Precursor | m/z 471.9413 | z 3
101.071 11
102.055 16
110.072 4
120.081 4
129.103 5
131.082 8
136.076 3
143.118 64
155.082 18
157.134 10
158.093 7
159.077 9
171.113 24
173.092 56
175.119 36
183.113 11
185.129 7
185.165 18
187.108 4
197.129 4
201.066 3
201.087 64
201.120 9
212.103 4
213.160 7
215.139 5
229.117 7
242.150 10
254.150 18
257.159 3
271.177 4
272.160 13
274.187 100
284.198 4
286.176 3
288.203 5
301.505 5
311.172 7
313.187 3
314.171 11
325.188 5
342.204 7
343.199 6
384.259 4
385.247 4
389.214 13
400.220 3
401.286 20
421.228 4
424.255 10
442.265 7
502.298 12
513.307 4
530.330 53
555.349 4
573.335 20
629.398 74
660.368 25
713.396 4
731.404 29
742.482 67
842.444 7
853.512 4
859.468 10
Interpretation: AVISALQASAIDVR (prob. 0.99)
PTMs: none
Formula: C61H108N18O20
Mass error: +2.4 ppm
Matched intensity: 44%
Source protein: Mannose-1-phosphate guanyltransferase (OGH68_05600, A0ABY6IHB4)
Position in protein: 174-187
Precursor neutral mass: 1412.802 Da
Fragment annotation:
175.119	y1
274.187	y2
389.214	y3
502.298	y4
573.335	y5
660.368	y6
731.404	y7
859.468	y8
171.113	b2
284.198	b3
442.265	b5
555.349	b6
158.093	y1-NH3
257.159	y2-NH3
713.396	y7-H2O
842.444	y8-NH3
421.228	y8-H2O++
424.255	b5-H2O
143.118	a2
254.150	int(ISA-H2O)
272.160	int(ISA)
313.187	int(ALQ)
343.199	int(ASAI)
385.247	int(ISAL)
400.220	int(SALQ)
101.071	imm. Q

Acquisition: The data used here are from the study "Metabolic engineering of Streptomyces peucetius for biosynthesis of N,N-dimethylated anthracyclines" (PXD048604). Taxon: Streptomyces peucetius subsp. caesius. Cleavage enzyme: trypsin. For these measurements the instrument was Q Exactive HF and fragmentation was done by HCD.